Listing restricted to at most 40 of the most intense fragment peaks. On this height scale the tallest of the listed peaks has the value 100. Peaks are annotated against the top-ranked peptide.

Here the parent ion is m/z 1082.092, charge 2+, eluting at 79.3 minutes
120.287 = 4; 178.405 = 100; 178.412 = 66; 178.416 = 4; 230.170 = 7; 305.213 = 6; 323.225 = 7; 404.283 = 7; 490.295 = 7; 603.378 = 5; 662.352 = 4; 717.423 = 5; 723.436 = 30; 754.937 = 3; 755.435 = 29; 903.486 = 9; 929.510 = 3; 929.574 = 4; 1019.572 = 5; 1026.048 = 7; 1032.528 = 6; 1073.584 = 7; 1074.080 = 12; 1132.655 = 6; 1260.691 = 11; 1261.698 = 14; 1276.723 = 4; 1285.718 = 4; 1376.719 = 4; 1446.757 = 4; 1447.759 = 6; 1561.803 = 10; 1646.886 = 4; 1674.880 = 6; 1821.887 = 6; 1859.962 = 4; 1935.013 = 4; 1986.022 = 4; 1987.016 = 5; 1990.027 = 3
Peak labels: cleaved tag (305.213); b2+ (490.295); b3+ (603.378); y6+ (662.352); b4+ (717.423); b6+ (903.486); b7+ (1032.528); precursor-NH3++ (1073.584); precursor-NH3++ iso1 (1074.080); y11+ (1260.691); y11+ iso1 (1261.698); y13+ (1446.757); y13+ iso1 (1447.759)
What it could be:
1. [TMTpro]-GQLNADEISLRPAQSFL - very likely
Modified residues: a TMTpro tag on the N-terminus
Intensity explained: 22%
Bond coverage: 6 of 16
Protein match: Eukaryotic translation initiation factor 4 gamma 2 (EIF4G2, P78344)

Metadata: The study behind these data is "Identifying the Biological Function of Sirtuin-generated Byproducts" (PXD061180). Source species: Homo sapiens. Recorded for this sample: strain: HCT116; material: cell lysate; extract: soluble fraction after 48-58 °C heat gradient; multiplexed treatments: water control, O-acetyl-ADP-ribose, ADP-ribose, nicotinamide, NAD, AMP (1 mM each). Proteolysis: trypsin. Run on Orbitrap Fusion Lumos, fragmented with HCD.